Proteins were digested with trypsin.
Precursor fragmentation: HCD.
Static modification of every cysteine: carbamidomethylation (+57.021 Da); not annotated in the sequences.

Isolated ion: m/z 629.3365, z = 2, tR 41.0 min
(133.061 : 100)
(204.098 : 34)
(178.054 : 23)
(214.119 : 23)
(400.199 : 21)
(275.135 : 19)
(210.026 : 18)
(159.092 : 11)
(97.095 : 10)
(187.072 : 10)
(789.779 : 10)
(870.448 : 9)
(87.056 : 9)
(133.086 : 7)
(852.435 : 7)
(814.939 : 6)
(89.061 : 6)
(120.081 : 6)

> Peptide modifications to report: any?
No, nothing to report.

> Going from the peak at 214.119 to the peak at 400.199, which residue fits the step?
gap=186.080; residue=tryptophan (W); residue mass=186.079

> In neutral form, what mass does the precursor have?
1256.658 Da, found by subtracting 1.00728 from the m/z and multiplying the difference by 2.

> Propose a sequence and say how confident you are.
VNWIQQTIAAN 99%

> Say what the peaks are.
| m/z | ion |
|---|---|
| 133.061 | y1 |
| 204.098 | y2 |
| 214.119 | b2 |
| 400.199 | b3 |
| 275.135 | y3 |
| 159.092 | Imm-W |
| 187.072 | y2-NH3 |
| 870.448 | b7 |
| 87.056 | Imm-N |
| 852.435 | b7-H2O |

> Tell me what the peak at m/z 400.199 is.
The peak at m/z 400.199 comes from b3, that is, the first 3 residues (VNW), charge 1+.